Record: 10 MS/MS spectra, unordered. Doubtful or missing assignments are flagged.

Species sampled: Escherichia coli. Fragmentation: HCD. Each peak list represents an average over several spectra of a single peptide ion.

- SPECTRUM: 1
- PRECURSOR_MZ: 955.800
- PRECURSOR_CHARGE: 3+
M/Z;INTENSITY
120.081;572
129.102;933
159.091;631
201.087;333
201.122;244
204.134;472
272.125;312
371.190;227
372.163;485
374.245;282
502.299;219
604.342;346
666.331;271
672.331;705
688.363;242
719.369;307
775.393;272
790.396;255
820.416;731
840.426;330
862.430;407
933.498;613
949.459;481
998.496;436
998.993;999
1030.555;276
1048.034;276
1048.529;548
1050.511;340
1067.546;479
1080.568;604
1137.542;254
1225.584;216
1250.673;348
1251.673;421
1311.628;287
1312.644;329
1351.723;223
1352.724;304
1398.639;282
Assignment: ANWLN(+0.98)QLQSLLGQSSSSTSSSADQGLGK
Probability correct: 85%
Modified residues: deamidation on N5
Intensity explained: 33%
Assignments: [(129.102, "y1-H2O"), (159.091, "imm. W"), (204.134, "y2"), (372.163, "b3"), (374.245, "y4"), (502.299, "y5"), (688.363, "y7"), (775.393, "y8"), (862.430, "y9"), (949.459, "y10"), (1050.511, "y11"), (1137.542, "y12"), (1398.639, "y15")]

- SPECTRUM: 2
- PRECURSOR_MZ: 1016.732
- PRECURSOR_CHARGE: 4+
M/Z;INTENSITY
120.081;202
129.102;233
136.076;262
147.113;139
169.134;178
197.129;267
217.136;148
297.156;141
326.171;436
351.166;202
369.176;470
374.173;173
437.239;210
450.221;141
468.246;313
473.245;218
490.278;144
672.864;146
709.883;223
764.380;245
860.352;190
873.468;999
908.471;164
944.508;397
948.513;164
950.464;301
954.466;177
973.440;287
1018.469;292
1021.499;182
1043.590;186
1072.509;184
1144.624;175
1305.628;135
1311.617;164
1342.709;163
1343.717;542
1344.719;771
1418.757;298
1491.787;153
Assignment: DKNDNC(+57.02)IIVC(+57.02)SIENFDAMGIHTGDSITVAPAQTLTDK
Probability correct: 90%
Modified residues: carbamidomethylation on C6 and carbamidomethylation on C10
Intensity explained: 41%
Species: Escherichia coli
Assignments: [(120.081, "imm. F"), (129.102, "y1-H2O"), (147.113, "y1"), (297.156, "internal-PAQ"), (437.239, "y8 2+"), (672.864, "y13 2+"), (860.352, "b7"), (873.468, "y8"), (944.508, "y9"), (973.440, "b8"), (1043.590, "y10"), (1072.509, "b9"), (1144.624, "y11"), (1344.719, "y13")]

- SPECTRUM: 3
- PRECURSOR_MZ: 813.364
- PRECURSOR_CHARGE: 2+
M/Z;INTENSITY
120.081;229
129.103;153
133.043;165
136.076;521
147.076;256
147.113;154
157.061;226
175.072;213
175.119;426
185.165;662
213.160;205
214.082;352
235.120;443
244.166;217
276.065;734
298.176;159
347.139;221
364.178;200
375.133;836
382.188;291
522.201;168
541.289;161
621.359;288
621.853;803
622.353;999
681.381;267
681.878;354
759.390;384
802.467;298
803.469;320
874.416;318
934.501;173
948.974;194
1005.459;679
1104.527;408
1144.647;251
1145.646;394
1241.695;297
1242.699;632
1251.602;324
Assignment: C(+57.02)DVFVMDAFGTAHR
Probability correct: 99%
Modified residues: carbamidomethylation on C1
Intensity explained: 35%
Species: Escherichia coli
Assignments: [(120.081, "imm. F"), (133.043, "a1"), (175.119, "y1"), (276.065, "b2"), (347.139, "a3"), (375.133, "b3"), (522.201, "b4"), (541.289, "y5"), (759.390, "y7"), (874.416, "y8"), (1005.459, "y9"), (1104.527, "y10"), (1251.602, "y11")]

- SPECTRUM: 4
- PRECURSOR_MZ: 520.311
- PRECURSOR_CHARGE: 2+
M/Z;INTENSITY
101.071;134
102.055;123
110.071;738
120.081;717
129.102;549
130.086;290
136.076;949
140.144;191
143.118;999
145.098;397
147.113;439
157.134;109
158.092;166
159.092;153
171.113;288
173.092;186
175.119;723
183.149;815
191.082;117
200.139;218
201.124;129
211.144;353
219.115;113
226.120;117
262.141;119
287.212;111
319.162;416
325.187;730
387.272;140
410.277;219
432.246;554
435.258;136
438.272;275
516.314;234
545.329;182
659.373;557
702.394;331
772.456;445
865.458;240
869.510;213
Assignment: AVPLNILGDK
Probability correct: 99%
Modified residues: none
Intensity explained: 44%
Species: Escherichia coli
Assignments: [(129.102, "y1-H2O"), (130.086, "y1-NH3"), (143.118, "a2"), (147.113, "y1"), (171.113, "b2"), (262.141, "y2"), (319.162, "y3"), (325.187, "internal-PLN"), (432.246, "y4"), (435.258, "y8 2+"), (438.272, "internal-PLNI"), (545.329, "y5"), (659.373, "y6"), (772.456, "y7"), (869.510, "y8")]

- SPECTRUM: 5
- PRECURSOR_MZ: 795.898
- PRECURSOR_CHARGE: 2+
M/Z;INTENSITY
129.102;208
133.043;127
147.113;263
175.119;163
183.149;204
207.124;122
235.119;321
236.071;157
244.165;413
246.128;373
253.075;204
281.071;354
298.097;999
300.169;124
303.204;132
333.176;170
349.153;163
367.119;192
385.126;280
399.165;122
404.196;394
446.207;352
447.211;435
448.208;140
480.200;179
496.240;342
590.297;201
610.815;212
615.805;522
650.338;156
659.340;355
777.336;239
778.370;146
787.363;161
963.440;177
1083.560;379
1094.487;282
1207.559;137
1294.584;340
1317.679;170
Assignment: C(+57.02)IPHGGGGPGMGPIGVK
Probability correct: 90%
Modified residues: carbamidomethylation on C1
Intensity explained: 21%
Species: Escherichia coli
Assignments: [(129.102, "y1-H2O"), (133.043, "a1"), (147.113, "y1"), (246.128, "a2"), (303.204, "y3"), (610.815, "y14 2+"), (659.340, "y15 2+"), (1083.560, "y13"), (1317.679, "y15")]

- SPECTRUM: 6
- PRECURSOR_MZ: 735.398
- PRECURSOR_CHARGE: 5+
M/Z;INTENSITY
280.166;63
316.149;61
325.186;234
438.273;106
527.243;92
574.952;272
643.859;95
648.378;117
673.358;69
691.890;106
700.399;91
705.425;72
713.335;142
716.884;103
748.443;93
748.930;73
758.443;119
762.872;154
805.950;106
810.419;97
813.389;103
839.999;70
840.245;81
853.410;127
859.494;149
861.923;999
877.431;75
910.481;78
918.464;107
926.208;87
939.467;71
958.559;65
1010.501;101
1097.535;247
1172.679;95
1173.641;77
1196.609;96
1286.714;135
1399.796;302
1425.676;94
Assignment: DISPQAPTHILIIPN(+0.98)ILIPTVNDVSAEHEQALGR
Probability correct: 90%
Modified residues: deamidation on N15
Intensity explained: 68%
Species: Escherichia coli
Assignments: [(316.149, "b3"), (527.243, "internal-PTVND"), (574.952, "y16 3+"), (643.859, "b12 2+"), (673.358, "y6"), (691.890, "b13-NH3 2+"), (700.399, "b13 2+"), (713.335, "y13 2+"), (748.930, "b14 2+"), (762.872, "y14 2+"), (813.389, "y15 2+"), (853.410, "y16-NH3 2+"), (861.923, "y16 2+"), (918.464, "y17 2+"), (939.467, "y8"), (1010.501, "y9"), (1097.535, "y10"), (1172.679, "b22-H2O 2+"), (1173.641, "b11"), (1196.609, "y11"), (1286.714, "b12"), (1399.796, "b13"), (1425.676, "y13")]

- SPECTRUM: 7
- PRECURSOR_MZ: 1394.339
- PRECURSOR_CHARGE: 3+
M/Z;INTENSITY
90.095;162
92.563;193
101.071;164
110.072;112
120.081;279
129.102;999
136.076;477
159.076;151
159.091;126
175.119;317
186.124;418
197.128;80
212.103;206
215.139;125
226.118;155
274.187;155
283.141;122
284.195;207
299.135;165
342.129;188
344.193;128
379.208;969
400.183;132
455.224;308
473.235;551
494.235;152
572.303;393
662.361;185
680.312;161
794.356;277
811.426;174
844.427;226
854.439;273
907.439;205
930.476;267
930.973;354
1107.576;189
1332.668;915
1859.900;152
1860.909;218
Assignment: ASGKEVKEWLECSAGQFNQIDPN(+0.98)STKPQSLINWDGFR
Probability correct: 70%
Other candidates: ASGKEVKEWLECSAGQFN(+0.98)QIDPNSTKPQSLINWDGFR [20%]
The site of the modification is ambiguous.
Species: Escherichia coli
Assignments, taking the likeliest candidate: [(101.071, "imm. Q"), (120.081, "imm. F"), (159.076, "b2"), (159.091, "imm. W"), (175.119, "y1"), (186.124, "internal-GK"), (226.118, "internal-PQ"), (344.193, "b4"), (379.208, "y3"), (455.224, "b5-H2O"), (473.235, "b5"), (494.235, "y4"), (572.303, "b6"), (680.312, "y5"), (794.356, "y6"), (811.426, "b8-H2O"), (907.439, "y7"), (930.973, "y16 2+"), (1332.668, "y11"), (1860.909, "y16")]

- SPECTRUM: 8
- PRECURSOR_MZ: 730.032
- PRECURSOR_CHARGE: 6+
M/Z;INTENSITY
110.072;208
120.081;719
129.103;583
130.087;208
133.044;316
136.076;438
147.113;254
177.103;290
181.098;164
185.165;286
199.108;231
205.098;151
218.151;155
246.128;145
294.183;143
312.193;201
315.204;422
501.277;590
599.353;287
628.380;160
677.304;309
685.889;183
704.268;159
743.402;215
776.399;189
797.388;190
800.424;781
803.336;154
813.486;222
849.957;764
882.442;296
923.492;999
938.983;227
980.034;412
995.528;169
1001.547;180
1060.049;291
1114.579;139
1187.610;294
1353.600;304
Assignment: C(+57.02)VAIMDGTTPRVLENAEGDRTTPSIIAYTQDGETLVGQPAK
Probability correct: 60%
Assignments: [(129.103, "y1-H2O"), (130.087, "y1-NH3"), (133.044, "a1"), (136.076, "imm. Y"), (147.113, "y1"), (218.151, "y2"), (315.204, "y3"), (599.353, "y6"), (813.486, "y8"), (1114.579, "y11")]

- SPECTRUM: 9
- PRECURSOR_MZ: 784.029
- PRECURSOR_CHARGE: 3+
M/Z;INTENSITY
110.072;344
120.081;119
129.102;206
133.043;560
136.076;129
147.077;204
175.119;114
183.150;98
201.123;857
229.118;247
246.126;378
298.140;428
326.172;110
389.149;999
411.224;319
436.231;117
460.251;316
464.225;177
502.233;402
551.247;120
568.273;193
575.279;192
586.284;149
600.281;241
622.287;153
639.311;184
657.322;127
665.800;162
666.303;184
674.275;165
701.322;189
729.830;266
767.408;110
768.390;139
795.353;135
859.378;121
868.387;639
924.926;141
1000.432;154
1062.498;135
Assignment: DIC(+57.02)LIPASAHGTNPASAHMAGMQ
Probability correct: 90%
Modified residues: carbamidomethylation on C3
Intensity explained: 50%
Species: Escherichia coli
Assignments: [(110.072, "imm. H"), (133.043, "imm. C(cam)"), (147.077, "y1"), (201.123, "a2"), (229.118, "b2"), (389.149, "b3"), (464.225, "internal-PASAH"), (502.233, "b4"), (674.275, "y6"), (859.378, "y18-H2O 2+"), (868.387, "y18 2+"), (924.926, "y19 2+"), (1000.432, "y10")]

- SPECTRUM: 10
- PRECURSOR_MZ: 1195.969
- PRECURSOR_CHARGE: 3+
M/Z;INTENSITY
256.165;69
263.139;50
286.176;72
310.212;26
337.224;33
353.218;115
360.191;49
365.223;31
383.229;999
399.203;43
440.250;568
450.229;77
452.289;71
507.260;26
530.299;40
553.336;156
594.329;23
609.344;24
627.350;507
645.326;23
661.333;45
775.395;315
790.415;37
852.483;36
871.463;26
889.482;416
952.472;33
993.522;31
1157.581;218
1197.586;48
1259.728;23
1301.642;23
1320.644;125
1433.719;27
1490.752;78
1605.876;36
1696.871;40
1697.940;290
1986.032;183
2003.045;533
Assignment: ATTFAHLDATVVLSRQIASLGIYPAVDPLDSTSR
Probability correct: 60%
Assignments: [(450.229, "y4"), (775.395, "y7"), (993.522, "y19-NH3 2+"), (1157.581, "y11"), (1320.644, "y12"), (1433.719, "y13"), (1490.752, "y14"), (1986.032, "y19-NH3"), (2003.045, "y19")]